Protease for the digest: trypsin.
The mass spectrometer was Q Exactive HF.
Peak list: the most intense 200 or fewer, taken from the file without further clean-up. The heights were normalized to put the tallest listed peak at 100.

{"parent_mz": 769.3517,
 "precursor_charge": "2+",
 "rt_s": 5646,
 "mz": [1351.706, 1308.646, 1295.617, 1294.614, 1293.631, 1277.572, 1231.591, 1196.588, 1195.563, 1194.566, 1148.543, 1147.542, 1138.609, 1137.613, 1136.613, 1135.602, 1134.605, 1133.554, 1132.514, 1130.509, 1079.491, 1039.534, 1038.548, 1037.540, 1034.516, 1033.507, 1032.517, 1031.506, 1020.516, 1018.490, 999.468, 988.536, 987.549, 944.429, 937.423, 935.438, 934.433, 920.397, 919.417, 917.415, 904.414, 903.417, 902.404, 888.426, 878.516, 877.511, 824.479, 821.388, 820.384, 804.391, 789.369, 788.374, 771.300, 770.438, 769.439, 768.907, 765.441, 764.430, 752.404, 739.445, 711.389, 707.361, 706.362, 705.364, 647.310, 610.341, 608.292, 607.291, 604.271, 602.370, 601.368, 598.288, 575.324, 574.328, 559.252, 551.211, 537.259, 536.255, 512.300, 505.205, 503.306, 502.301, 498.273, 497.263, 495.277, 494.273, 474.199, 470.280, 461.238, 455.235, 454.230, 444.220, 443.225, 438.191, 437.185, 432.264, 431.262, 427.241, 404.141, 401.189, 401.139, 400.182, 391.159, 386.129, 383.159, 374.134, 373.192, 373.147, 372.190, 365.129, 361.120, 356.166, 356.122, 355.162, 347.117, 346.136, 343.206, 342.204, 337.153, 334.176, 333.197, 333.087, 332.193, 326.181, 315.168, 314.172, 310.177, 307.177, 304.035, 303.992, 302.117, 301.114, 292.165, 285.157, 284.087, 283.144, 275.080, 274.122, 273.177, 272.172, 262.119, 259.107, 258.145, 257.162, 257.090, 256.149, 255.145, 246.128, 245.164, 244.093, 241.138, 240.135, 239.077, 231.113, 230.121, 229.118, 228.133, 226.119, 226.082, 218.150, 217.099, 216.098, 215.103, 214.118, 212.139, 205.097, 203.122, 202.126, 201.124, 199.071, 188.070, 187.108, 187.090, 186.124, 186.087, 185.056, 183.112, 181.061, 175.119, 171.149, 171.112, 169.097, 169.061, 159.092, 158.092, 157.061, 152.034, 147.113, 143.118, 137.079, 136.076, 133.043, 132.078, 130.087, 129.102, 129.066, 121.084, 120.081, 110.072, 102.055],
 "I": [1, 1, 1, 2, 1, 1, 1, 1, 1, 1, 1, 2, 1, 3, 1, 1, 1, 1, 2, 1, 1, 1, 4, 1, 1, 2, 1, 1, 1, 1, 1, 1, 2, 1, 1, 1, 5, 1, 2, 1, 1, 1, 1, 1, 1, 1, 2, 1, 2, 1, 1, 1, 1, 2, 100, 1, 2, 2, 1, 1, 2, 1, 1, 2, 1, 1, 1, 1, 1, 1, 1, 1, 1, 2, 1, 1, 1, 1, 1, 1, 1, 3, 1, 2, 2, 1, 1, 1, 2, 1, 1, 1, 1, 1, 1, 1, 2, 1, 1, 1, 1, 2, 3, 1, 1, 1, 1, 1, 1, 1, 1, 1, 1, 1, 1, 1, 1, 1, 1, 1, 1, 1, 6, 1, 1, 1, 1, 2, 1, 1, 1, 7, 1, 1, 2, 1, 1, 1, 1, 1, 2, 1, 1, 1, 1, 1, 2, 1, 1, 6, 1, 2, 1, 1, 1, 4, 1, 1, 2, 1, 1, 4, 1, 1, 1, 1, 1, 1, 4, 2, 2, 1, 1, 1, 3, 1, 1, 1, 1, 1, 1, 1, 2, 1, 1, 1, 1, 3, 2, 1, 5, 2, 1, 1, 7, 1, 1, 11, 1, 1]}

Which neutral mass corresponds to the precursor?
Evaluating 2 × (m/z − 1.00728) gives 1536.689 Da.

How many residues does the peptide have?
It has 13 residues.

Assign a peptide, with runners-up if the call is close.
NEFNVNDMLENAK - secure

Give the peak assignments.
147.113 [y1]; 218.150 [y2]; 332.193 [y3]; 461.238 [y4]; 574.328 [y5]; 705.364 [y6]; 820.384 [y7]; 934.433 [y8]; 1033.507 [y9]; 1147.542 [y10]; 1294.614 [y11]; 244.093 [b2]; 391.159 [b3]; 505.205 [b4]; 604.271 [b5]; 129.102 [y1-H2O]; 130.087 [y1-NH3]; 201.124 [y2-NH3]; 315.168 [y3-NH3]; 443.225 [y4-H2O]; 917.415 [y8-NH3]; 1130.509 [y10-NH3]; 1277.572 [y11-NH3]; 226.082 [b2-H2O]; 373.147 [b3-H2O]; 374.134 [b3-NH3]; 216.098 [a2]; 361.120 [internal-NDM]; 474.199 [internal-NDML]; 102.055 [imm. E]; 120.081 [imm. F]; 121.084 [imm. F 13C]; 202.126 [y2-NH3 13C]; 217.099 [a2 13C]; 333.197 [y3 13C]; 706.362 [y6 13C]; 707.361 [y6 13C2]; 821.388 [y7 13C]; 935.438 [y8 13C]; 1034.516 [y9 13C]; 1148.543 [y10 13C]; 1295.617 [y11 13C]
Probable second peptide in the scan: GQDVVC[Carbamidomethyl]IYVAVGQK, 2+, precursor 768.40. Ions: 186.087 [b2]; 301.114 [b3]; 400.182 [b4]; 431.262 [y4]; 502.301 [y5]; 601.368 [y6]; 764.430 [y7]; 877.511 [y8]; 1037.540 [y9]; 1136.613 [y10]